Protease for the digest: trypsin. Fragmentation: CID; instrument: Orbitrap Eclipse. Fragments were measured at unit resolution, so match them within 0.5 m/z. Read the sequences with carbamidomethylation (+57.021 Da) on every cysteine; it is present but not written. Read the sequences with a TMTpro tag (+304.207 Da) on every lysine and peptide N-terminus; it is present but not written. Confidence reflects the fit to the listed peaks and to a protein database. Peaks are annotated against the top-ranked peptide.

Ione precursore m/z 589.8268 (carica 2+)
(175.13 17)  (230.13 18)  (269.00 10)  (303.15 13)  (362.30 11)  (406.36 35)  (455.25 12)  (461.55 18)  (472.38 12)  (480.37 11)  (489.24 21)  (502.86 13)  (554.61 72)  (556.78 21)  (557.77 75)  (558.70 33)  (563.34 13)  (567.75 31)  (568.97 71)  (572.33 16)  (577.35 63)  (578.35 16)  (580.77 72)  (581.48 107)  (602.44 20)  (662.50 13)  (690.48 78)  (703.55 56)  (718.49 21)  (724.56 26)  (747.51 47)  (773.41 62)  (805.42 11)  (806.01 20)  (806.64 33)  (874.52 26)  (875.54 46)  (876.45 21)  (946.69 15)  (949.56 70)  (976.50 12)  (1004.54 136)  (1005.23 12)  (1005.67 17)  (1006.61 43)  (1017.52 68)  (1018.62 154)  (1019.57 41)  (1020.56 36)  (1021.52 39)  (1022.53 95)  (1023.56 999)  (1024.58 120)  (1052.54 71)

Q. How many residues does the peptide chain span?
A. 8 residues long.

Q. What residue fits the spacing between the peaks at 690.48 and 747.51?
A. Subtraction gives 57.03, which matches the residue mass of glycine (G) (57.02).

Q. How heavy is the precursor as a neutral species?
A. It is 1177.639 Da, since (m/z − 1.00728) × 2 gives that value.

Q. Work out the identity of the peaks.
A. 175.13: y1 +R | 489.24: y4 +GQE | 773.41: y7 +GNI | 406.36: b1 +T | 577.35: b3 +GN | 690.48: b4 +I | 747.51: b5 +G | 875.54: b6 +Q | 1004.54: b7 +E | 578.35: b3 13C | 876.45: b6 13C

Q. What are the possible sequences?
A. TGNIGQER (confidence 99%)